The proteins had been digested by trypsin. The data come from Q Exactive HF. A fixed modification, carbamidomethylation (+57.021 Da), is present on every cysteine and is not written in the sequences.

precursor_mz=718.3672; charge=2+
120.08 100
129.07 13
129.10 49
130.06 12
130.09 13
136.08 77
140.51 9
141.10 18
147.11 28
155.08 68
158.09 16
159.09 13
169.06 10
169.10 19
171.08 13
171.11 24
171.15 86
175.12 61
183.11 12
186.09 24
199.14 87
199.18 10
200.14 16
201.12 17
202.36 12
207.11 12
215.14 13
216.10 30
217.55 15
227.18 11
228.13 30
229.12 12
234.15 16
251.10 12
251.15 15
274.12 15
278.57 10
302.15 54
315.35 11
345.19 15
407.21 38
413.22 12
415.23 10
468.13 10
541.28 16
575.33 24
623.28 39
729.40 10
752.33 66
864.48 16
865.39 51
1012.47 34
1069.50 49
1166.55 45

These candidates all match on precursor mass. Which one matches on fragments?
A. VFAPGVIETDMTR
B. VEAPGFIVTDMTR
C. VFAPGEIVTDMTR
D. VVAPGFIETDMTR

Chosen: D (VVAPGFIETDMTR). Count of matched b and y ions: 5 for A, 4 for B, 4 for C and 8 for D.

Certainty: 99%
Ions assigned: y1 = 175.12, y3 = 407.21, y5 = 623.28, y6 = 752.33, y8 = 1012.47, y9 = 1069.50, y10 = 1166.55, b2 = 199.14, y1-NH3 = 158.09, a2 = 171.15, internal-AP-CO = 141.10, internal-PG = 155.08, internal-AP = 169.10, internal-VA = 171.11, internal-PGF = 302.15, internal-PGFI = 415.23, imm(F) = 120.08